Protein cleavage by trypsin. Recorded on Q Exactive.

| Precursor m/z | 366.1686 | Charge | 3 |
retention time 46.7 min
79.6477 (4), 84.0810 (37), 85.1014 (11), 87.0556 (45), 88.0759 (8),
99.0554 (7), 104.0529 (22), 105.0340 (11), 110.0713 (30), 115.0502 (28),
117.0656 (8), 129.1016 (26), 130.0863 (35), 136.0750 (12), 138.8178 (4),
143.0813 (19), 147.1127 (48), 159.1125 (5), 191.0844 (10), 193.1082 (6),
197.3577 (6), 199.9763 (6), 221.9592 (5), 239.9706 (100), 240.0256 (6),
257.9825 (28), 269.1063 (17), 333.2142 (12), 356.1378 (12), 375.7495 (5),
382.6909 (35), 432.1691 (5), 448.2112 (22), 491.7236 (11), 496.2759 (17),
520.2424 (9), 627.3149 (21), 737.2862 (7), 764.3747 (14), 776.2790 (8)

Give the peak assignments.
147.1127 [y1 +K]; 333.2142 [y3 +SV]; 496.2759 [y4 +Y]; 627.3149 [y5 +M]; 764.3747 [y6 +H]; 382.6909 [y6 2+]; 448.2112 [y7 2+ +M]; 491.7236 [y8 2+ +S]; 520.2424 [y9 2+ +G]; 115.0502 [b2 +GG]; 129.1016 [y1-H2O]; 130.0863 [y1-NH3]; 87.0556 [a2]; 269.1063 [internal MH]; 356.1378 [internal SMH]; 432.1691 [internal HMY]; 84.0810 [immonium K-NH3]; 104.0529 [immonium M]; 110.0713 [immonium H]; 136.0750 [immonium Y]

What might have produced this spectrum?
GGSMHMYSVK (confident)

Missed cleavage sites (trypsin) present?
No site was missed.

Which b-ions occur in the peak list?
b2.

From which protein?
Pyruvate dehydrogenase E1 component subunit alpha (C3747_2g671, O96865, Trypanosoma cruzi), residues 136 to 145; number of other genes with the same peptide: 3.